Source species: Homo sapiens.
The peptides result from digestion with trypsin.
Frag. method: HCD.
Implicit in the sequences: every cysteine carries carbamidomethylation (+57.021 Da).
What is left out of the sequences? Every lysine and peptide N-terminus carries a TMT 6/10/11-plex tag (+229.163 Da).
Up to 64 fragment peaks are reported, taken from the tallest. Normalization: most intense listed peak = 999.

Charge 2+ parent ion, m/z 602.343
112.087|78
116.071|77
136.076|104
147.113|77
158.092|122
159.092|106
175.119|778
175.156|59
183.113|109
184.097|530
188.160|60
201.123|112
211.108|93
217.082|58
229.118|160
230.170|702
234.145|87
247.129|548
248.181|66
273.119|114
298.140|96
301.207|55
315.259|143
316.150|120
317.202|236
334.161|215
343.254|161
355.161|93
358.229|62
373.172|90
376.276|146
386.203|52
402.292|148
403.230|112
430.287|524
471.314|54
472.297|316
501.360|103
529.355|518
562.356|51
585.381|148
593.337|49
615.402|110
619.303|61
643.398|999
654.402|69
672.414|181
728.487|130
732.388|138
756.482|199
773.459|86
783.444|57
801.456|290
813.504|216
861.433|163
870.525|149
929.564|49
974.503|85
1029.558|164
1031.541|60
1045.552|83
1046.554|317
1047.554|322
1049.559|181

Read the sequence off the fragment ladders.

At charge 2+, a precursor m/z of 602.343 gives a neutral mass of 1202.671 Da.

Take water plus a proton (19.018) as the start and read the y series from the C-terminus:
y1 175.119: +156.101 = R
y3 403.230: +228.111 = a gap, perhaps D + L/I, or E + V, or M + P
y5 619.303: +216.073 = a gap, perhaps D + T, or E + S
y6 732.388: +113.085 = L/I
y7 861.433: +129.045 = E
The whole peptide (MH+) lies 342.25 above the last y ion, matching L/I with the terminal +229.16

The b series goes from the N-terminus, and its starting value is a proton (1.007):
b1 343.254: +342.247 = L/I with the terminal +229.16
b2 472.297: +129.043 = E
b3 585.381: +113.084 = L/I
b4 672.414: +87.033 = S
b5 801.456: +129.042 = E
b7 1029.558: +228.102 = a gap, perhaps D + L/I, or E + V, or M + P, or N + N
Taking water and the last b ion from MH+ leaves 156.11 = R

Combined: LELSE<228.102>R. These steps give only the mass of each gap. L stands for leucine or isoleucine, which have the same mass.

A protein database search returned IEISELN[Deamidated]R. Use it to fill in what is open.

228.102: LN[Deamidated], 228.111 by calculation
The peptide's calculated mass is 1202.671 Da.

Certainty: 0.99
Marked peaks: [(175.119, "y1"), (403.230, "y3"), (619.303, "y5"), (732.388, "y6"), (861.433, "y7"), (343.254, "b1"), (472.297, "b2"), (585.381, "b3"), (672.414, "b4"), (801.456, "b5"), (1029.558, "b7"), (158.092, "y1-NH3"), (273.119, "y2-NH3"), (386.203, "y3-NH3"), (654.402, "b4-H2O"), (783.444, "b5-H2O"), (315.259, "a1"), (773.459, "a5"), (593.337, "precursor-H2O 2+"), (112.087, "imm. R-NH3"), (230.170, "whole tag")]